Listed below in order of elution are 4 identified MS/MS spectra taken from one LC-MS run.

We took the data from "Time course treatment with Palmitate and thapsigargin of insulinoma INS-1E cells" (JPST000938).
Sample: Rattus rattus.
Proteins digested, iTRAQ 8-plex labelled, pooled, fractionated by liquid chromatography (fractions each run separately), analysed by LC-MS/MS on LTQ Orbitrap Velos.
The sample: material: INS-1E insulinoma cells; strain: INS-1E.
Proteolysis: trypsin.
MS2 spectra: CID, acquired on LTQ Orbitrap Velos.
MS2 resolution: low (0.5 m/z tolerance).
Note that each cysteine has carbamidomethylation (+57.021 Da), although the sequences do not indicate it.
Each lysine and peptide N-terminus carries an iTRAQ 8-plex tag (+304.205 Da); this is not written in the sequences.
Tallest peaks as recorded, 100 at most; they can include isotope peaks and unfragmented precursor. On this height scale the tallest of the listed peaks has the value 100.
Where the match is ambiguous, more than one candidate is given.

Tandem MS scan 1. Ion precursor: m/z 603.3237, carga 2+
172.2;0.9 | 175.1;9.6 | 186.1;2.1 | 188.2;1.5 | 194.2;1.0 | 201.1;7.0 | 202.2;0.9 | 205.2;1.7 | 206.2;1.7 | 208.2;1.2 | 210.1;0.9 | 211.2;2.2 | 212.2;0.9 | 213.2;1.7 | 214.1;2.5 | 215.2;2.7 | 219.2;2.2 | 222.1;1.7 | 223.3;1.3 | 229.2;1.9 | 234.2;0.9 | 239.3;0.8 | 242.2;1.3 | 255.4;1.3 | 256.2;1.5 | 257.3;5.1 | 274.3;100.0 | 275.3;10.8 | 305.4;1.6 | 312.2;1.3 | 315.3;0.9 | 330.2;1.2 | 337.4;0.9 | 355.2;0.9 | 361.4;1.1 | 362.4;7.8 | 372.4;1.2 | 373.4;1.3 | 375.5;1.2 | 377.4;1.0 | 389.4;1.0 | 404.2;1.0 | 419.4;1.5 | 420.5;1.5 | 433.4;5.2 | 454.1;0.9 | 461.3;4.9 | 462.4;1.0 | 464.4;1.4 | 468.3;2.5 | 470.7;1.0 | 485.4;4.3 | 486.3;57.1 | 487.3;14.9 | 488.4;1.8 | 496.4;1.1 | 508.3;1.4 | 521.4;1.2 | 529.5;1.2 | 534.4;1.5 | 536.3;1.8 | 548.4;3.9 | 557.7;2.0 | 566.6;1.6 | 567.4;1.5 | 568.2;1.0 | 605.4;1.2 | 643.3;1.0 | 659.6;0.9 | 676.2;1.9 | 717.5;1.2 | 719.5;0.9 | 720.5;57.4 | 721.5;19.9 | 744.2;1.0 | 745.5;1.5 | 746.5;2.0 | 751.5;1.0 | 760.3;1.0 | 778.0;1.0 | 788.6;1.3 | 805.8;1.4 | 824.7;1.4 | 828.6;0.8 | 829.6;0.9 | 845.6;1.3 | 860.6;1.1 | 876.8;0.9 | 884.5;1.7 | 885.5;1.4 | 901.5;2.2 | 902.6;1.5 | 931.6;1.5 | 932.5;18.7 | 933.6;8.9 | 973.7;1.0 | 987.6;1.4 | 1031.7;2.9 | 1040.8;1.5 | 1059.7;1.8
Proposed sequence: GVSGDPDVR (0.99)
Intensity explained: 71% | Cleavages seen: 6 of 8
Peak assignments: y1 175.1 | y2-NH3 257.3 | y2 274.3 | b1 362.4 | a2 433.4 | b2 461.3 | b2 iso1 462.4 | y4-H2O 468.3 | y4 486.3 | y4 iso1 487.3 | b3 548.4 | b5 720.5 | b5 iso1 721.5 | b7 932.5 | b7 iso1 933.6 | b8 1031.7

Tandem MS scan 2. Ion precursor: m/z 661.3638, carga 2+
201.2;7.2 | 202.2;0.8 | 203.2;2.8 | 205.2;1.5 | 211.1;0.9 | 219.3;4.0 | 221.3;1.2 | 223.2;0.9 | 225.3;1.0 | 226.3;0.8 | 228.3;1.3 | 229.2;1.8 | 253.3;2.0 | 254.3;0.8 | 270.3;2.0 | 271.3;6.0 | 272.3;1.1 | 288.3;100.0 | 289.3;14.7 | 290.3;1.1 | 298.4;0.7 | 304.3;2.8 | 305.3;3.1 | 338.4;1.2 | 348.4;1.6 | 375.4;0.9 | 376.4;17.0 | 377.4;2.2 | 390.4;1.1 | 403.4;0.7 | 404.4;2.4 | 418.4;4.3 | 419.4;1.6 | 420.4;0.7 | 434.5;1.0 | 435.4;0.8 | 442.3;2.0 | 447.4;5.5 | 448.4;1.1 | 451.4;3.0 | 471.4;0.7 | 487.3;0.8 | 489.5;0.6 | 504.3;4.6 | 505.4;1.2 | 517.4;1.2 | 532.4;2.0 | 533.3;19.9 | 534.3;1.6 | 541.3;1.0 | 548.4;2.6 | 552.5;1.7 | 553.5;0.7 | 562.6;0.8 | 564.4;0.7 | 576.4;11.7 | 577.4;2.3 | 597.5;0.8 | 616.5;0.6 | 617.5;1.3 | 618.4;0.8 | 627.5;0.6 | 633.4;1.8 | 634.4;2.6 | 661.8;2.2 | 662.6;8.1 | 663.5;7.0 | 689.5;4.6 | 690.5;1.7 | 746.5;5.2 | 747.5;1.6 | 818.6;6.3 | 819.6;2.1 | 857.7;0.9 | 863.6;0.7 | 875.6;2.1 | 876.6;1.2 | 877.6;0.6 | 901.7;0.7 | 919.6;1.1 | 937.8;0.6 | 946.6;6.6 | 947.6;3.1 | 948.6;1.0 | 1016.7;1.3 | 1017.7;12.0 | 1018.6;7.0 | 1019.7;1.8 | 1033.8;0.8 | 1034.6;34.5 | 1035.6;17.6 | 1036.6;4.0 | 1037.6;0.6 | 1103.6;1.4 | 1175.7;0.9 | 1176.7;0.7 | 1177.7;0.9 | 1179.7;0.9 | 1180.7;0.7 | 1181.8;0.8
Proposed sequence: AAELETDIR (0.99)
Intensity explained: 59% | Cleavages seen: 6 of 8
Peak assignments: y2-NH3 271.3 | y2 288.3 | b1 376.4 | b1 iso1 377.4 | b2 447.4 | b2 iso1 448.4 | y4 504.3 | y4 iso1 505.4 | a3 548.4 | b3 576.4 | b3 iso1 577.4 | b4 689.5 | b4 iso1 690.5 | y6 746.5 | y6 iso1 747.5 | b5 818.6 | b5 iso1 819.6 | y7 875.6 | y7 iso1 876.6 | y8 946.6 | y8 iso1 947.6 | b7 1034.6 | b7 iso1 1035.6

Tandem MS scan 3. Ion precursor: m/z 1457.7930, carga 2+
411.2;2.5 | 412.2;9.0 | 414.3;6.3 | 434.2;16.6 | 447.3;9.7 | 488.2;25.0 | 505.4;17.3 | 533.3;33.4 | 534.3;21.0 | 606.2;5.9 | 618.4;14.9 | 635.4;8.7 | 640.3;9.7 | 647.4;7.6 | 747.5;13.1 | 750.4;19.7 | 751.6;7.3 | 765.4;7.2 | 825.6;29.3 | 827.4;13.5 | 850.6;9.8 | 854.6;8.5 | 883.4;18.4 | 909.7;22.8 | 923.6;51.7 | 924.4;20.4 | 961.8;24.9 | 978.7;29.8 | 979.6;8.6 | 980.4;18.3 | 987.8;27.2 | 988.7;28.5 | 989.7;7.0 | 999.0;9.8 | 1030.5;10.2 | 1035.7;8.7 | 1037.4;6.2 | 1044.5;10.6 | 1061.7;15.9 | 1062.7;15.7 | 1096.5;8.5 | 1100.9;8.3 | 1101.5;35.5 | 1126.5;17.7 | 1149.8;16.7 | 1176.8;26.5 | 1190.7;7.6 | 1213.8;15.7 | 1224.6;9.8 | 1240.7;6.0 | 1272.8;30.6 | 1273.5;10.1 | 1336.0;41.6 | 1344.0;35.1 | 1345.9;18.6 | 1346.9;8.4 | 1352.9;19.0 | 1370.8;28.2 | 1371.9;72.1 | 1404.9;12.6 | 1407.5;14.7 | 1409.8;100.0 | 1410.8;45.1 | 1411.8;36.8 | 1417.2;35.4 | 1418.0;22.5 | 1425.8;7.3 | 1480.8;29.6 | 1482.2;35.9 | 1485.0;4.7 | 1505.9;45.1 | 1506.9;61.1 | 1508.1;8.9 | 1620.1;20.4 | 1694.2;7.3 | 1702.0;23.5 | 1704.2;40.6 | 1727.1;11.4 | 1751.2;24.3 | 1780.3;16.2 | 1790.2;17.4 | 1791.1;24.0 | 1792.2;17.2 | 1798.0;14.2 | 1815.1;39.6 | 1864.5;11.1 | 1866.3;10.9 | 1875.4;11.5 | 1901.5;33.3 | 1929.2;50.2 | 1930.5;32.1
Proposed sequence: EVTDTQM[Oxidation]PLVAPVILPEM[Oxidation]YK (0.99)
Intensity explained: 28% | Cleavages seen: 11 of 19 | Source protein: Importin 9 (Ipo9, D4A857) | Position in protein: 176-195
Peak assignments: b1 434.2 | a2 505.4 | b2 533.3 | a3 606.2 | b5 850.6 | b6 978.7 | b6 iso1 979.6 | y5 987.8 | y6 1100.9 | y7 1213.8 | b9 1336.0 | y9 1409.8 | y9 iso1 1410.8 | y10 1480.8 | b11 1505.9 | b13 1702.0 | y13 1790.2 | b14-NH3 1798.0 | b14 1815.1

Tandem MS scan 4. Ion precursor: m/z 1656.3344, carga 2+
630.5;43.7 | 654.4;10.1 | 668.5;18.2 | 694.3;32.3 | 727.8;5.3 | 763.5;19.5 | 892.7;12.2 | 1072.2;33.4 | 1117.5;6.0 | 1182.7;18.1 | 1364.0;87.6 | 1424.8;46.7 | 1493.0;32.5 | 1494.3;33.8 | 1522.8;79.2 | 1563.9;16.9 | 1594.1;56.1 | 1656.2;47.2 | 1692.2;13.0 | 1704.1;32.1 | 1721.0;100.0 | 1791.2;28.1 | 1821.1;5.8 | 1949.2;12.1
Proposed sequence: LM[Oxidation]EPYYFVEVQAPADCVSAVYTVLAR (0.90)
Intensity explained: 52% | Cleavages seen: 8 of 25 | Source protein: 116 kDa U5 small nuclear ribonucleoprotein component (Eftud2, F1LM66) | Position in protein: 824-849
Peak assignments: b3 694.3 | a4 763.5 | y8 892.7 | b6 1117.5 | b8 1364.0 | y13 1424.8 | b9 1493.0 | a10 1563.9 | a11 1692.2 | y16 1721.0 | b12 1791.2 | y18 1949.2